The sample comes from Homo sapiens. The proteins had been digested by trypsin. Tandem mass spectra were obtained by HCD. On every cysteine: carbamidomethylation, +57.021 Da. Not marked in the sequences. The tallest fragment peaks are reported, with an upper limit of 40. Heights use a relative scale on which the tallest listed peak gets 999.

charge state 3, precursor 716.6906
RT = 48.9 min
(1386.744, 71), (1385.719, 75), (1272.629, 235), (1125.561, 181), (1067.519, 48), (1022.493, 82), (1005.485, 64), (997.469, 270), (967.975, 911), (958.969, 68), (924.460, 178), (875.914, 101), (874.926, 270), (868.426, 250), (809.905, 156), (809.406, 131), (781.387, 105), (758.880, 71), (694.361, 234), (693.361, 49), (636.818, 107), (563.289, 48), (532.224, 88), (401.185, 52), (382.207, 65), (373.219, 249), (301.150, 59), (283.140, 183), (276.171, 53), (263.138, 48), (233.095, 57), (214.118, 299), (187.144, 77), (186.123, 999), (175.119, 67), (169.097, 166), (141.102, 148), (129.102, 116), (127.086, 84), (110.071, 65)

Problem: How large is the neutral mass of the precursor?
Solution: Mass (neutral) 2147.050 Da, computed as (m/z − 1.00728) × 3.

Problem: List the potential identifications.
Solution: NVSVMTMIFKESSPSHPTR
Probability correct: 0.99
Close rivals: nothing close

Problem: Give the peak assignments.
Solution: 186.123 -> a2; 967.975 -> y17^2; 214.118 -> b2; 997.469 -> y9; 874.926 -> y15^2; 868.426 -> y8; 373.219 -> y3; 1272.629 -> y11; 694.361 -> y6; 283.140 -> b3-H2O; 1125.561 -> y10; 924.460 -> y16^2; 809.905 -> y14^2 M+1; 809.406 -> y14^2; 636.818 -> y11^2; 781.387 -> y7; 1385.719 -> y12; 758.880 -> y13^2; 958.969 -> y17-H2O^2; 175.119 -> y1; 382.207 -> b4-H2O; 110.071 -> imm H; 1005.485 -> b9-H2O; 301.150 -> b3; 233.095 -> internal-MT; 276.171 -> internal-FK; 693.361 -> y12^2; 563.289 -> y10^2

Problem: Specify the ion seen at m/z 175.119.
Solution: The ion y1 accounts for m/z 175.119: the last residue (R), charge 1+.